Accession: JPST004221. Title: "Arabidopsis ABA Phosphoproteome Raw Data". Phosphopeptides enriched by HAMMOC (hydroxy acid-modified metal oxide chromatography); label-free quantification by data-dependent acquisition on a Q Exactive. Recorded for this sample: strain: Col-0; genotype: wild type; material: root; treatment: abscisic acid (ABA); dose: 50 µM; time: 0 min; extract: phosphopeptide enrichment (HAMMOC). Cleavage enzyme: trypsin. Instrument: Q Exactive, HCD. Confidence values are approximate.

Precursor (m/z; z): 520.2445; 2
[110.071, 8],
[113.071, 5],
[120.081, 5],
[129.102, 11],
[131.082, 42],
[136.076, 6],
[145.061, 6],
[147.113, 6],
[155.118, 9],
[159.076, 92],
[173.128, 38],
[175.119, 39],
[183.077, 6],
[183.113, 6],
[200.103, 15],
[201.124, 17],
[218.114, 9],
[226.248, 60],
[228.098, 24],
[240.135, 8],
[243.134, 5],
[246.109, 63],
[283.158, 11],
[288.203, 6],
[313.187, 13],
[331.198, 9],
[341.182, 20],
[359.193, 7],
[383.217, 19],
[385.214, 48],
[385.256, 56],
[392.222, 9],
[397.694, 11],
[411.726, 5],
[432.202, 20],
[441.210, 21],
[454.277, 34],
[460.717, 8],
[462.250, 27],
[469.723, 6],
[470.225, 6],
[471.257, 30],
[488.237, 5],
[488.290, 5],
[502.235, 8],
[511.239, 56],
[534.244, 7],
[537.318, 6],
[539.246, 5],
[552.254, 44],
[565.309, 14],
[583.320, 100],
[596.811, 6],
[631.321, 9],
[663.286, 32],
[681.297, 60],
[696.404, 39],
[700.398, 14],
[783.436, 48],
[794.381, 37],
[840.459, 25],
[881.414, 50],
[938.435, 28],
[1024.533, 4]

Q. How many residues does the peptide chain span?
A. Its length is 9 residues.

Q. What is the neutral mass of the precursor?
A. Mass (neutral) 1038.474 Da, computed as (m/z − 1.00728) × 2.

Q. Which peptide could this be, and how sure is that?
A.
1. TGSLES(+79.97)PLR | 0.99

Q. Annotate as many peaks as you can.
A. 583.320 y5-98, 159.076 b2, 246.109 b3, 681.297 y5, 511.239 prec-18^2+, 385.256 y3, 881.414 y7, 783.436 y7-98, 552.254 y4, 131.082 a2, 696.404 y6-98, 175.119 y1, 173.128 internal-SL-28, 794.381 y6, 454.277 y4-98, 663.286 y5-18, 471.257 prec-98^2+, 938.435 y8, 840.459 y8-98, 228.098 b3-18, 441.210 y7^2+, 432.202 y7-18^2+, 341.182 b4-18, 201.124 internal-SL, 397.694 y6^2+, 392.222 y7-98^2+, 218.114 a3, 331.198 a4, 460.717 y8-18^2+, 534.244 y4-18, 359.193 b4, 288.203 y2, 470.225 b5-18, 145.061 internal-GS, 183.113 internal-SL-18, 469.723 y8^2+, 488.237 b5, 243.134 internal-LE